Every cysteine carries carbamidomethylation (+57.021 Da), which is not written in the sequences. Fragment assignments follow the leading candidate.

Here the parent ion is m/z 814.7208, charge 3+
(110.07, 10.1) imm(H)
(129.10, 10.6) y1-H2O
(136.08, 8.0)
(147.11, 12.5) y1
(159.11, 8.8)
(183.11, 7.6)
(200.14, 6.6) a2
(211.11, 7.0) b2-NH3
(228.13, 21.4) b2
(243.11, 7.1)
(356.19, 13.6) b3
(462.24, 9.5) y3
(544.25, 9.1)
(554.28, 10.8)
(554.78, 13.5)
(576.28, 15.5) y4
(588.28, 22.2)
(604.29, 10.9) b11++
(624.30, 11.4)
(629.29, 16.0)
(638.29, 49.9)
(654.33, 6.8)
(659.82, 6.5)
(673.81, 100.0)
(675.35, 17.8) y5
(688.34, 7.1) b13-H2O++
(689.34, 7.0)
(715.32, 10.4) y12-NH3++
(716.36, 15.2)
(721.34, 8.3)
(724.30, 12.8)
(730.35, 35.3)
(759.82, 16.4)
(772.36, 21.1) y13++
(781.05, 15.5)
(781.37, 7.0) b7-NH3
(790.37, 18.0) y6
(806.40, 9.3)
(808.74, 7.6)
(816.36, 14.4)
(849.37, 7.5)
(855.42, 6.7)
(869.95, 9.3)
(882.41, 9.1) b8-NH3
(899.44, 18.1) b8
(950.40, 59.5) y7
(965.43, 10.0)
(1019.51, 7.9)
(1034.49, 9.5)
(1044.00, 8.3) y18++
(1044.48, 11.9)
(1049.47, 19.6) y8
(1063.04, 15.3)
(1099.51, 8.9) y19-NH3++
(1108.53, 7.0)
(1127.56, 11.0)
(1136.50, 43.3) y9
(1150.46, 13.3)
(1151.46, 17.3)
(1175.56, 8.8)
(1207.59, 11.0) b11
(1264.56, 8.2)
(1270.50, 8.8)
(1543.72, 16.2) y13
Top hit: LNQASFHTPPNVSVCDVNWEK
Estimated probability: 99%
Next best: nothing close
PTMs: only the fixed ones
Chemical formula: C107H160N30O34S
Monoisotopic mass: 2441.1434 Da
Error: -1.2 ppm
Explained intensity: 41%
Bond coverage: 12 of 20
Protein match: Synaptophysin-like protein 1 (Sypl1, O09117)
Position in protein: 85-105
Protein's organism: Mus musculus
Order not shown by the fragments: L1-N2, A4-T8, P9-N11, W19-E20

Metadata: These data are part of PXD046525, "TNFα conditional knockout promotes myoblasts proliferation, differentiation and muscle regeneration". The sample comes from Mus musculus. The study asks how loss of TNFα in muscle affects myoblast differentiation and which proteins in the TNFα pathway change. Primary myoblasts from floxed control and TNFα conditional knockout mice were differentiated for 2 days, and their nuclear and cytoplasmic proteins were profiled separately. The sample: material: primary myoblasts; genotype: floxed control (Tnf flox); time: 2 days differentiation; extract: cytoplasmic protein fraction. Cleaved with trypsin. Spectra were recorded on Orbitrap Exploris 480 using HCD fragmentation.